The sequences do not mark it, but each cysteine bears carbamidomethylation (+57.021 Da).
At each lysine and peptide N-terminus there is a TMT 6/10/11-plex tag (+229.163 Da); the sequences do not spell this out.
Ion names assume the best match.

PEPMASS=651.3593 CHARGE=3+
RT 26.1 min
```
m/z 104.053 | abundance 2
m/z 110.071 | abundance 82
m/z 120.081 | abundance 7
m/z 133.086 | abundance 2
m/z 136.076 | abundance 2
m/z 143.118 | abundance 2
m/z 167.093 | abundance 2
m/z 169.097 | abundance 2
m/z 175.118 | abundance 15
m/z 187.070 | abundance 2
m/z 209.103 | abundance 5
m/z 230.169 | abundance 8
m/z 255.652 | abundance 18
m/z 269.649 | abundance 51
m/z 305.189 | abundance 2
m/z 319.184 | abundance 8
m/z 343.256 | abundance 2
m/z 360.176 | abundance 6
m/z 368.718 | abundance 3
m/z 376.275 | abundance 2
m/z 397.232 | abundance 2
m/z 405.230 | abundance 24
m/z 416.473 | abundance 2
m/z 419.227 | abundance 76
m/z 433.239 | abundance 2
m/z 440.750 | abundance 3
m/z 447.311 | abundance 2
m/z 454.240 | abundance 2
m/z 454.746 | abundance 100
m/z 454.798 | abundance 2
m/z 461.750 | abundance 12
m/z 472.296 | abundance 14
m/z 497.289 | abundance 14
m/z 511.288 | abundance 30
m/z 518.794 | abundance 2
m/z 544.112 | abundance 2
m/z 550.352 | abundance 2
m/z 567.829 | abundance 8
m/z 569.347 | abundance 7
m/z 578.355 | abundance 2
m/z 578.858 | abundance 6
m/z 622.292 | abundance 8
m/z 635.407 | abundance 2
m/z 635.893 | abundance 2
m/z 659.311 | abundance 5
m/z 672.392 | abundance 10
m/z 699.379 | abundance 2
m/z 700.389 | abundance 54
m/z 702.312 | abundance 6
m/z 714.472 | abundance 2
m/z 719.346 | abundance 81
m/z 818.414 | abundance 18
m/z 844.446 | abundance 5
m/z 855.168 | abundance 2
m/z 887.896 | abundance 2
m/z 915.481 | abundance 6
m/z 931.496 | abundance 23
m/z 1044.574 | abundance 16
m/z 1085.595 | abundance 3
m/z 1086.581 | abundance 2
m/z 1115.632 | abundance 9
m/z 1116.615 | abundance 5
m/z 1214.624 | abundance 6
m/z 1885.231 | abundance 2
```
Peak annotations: 175.118 (y1), 622.292 (y6), 719.346 (y7), 360.176 (y7²⁺), 818.414 (y8), 931.496 (y9), 1044.574 (y10), 343.256 (b1), 472.296 (b2), 569.347 (b3), 700.389 (b4), 419.227 (b5²⁺), 454.746 (b6²⁺), 511.288 (b7²⁺), 567.829 (b8²⁺), 702.312 (y7-NH3), 672.392 (a4), 187.070 (internal GE), 209.103 (internal HA), 104.053 (imm M), 110.071 (imm H), 120.081 (imm F), 230.169 (intact tag)
Candidate sequences: {"LEPMHAILVPGGFGER": "99%"}
Modified residues: only the fixed ones
Monoisotopic mass: 1951.0552 Da
Error: +0.4 ppm
Share of listed intensity explained: 72%
Cleavages seen: 11 of 15
Source protein: CTP synthase (pyrG, A0A222EUB8)
Protein positions: 344-359
Measured neutral mass: 1951.056 Da
Order not fixed by the main ion series: G11-E15

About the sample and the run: The specimen is from Qipengyuania flava. Conditions of this sample: strain: 21-3; genome: CP032228; material: cells; genotype: wild type; medium: 2216E marine broth in artificial seawater. Cleavage enzyme: trypsin. Acquisition: HCD on Q Exactive Plus.